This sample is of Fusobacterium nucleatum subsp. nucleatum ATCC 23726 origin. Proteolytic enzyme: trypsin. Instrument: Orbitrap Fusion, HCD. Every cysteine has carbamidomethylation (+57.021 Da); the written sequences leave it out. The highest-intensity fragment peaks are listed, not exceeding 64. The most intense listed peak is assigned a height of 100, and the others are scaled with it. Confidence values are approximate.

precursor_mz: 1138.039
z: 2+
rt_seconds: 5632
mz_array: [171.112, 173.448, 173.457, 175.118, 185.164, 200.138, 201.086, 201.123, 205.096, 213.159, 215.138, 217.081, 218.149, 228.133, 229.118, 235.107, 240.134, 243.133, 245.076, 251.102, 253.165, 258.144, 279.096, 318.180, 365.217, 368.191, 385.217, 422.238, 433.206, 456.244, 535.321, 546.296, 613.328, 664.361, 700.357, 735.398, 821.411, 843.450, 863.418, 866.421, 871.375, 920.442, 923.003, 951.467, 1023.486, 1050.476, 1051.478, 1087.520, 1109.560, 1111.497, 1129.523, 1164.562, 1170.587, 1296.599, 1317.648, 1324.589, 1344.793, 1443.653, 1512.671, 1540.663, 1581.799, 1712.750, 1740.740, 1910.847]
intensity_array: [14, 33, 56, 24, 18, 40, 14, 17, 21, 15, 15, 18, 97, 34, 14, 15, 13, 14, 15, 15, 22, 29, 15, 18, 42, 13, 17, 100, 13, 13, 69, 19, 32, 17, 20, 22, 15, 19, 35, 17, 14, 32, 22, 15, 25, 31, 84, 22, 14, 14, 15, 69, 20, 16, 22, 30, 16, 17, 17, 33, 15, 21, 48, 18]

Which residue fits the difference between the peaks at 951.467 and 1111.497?
The step is 160.030; cysteine (C) with carbamidomethylation has residue mass 160.031 and matches it.

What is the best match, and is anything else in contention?
IRDVESYGMLCSEAELGFAK 99%

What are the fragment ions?
218.15 (y2+), 365.22 (y3+), 422.24 (y4+), 535.32 (y5+), 664.36 (y6+), 735.40 (y7+), 951.47 (y9+), 1111.50 (y10+), 385.22 (b3+), 613.33 (b5+), 700.36 (b6+), 863.42 (b7+), 920.44 (b8+), 1051.48 (b9+), 1164.56 (b10+), 1324.59 (b11+), 1540.66 (b13+), 1740.74 (b15+), 1910.85 (b17+), 200.14 (y2-H2O+), 201.12 (y2-NH3+), 253.17 (b2-NH3+), 368.19 (b3-NH3+), 1023.49 (a9+), 1296.60 (a11+), 1512.67 (a13+), 1712.75 (a15+), 1129.52 (precursor-NH3++), 171.11 (int(LG)), 201.09 (int(EA)), 205.10 (int(GF)), 215.14 (int(EL-CO)), 217.08 (int(ES)), 229.12 (int(VE)), 243.13 (int(EL)), 251.10 (int(SY)), 318.18 (int(LGF))

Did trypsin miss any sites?
1 skipped, after R2.

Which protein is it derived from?
Phenylalanine--tRNA ligase beta subunit (pheT, D5RE82), residues 110 to 129.

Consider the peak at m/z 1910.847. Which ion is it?
m/z 1910.847 represents b17+, namely the first 17 residues (IRDVESYGMLCSEAELG), charge 1+.